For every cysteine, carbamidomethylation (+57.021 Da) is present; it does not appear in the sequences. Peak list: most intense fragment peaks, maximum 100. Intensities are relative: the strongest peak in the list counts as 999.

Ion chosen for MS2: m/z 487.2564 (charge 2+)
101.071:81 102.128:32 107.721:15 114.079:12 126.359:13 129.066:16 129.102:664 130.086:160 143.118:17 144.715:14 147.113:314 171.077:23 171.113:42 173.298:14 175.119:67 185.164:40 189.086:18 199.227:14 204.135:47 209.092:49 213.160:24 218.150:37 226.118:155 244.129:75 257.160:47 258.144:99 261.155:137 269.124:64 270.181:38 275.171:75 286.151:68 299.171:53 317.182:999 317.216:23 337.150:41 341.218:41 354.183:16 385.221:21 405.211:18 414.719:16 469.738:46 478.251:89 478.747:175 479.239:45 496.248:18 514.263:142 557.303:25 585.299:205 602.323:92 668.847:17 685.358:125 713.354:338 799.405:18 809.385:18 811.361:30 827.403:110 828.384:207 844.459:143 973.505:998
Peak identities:
  147.11 y1 +K
  261.16 y2 +N
  844.46 y7
  286.15 b2 +ER
  385.22 b3 +V
  514.26 b4 +E
  585.30 b5 +A
  713.35 b6 +Q
  827.40 b7 +N
  129.10 y1-H2O
  130.09 y1-NH3
  244.13 y2-NH3
  269.12 b2-NH3
  496.25 b4-H2O
  809.39 b7-H2O
  557.30 a5
  685.36 a6
  799.41 a7
  478.25 prec-H2O^2
  478.75 prec-NH3^2
  973.51 prec
  101.07 immonium Q
Top hit: ERVEAQNK (99%)
Mods: none
Chemical formula: C39H68N14O15
Intensity explained: 61%
Protein: Myosin, heavy polypeptide 1.1, skeletal muscle (myhz1.1, B8A568)
Protein positions: 23-30
Taxon: Danio rerio
Precursor neutral mass: 972.498 Da

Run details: Organism: Danio rerio. Sample conditions: material: larval heads. Proteolysis was carried out with trypsin. Instrument | Q Exactive. These are deconvoluted peaks, so an ion of higher charge, the precursor included, can appear at its 1+ m/z.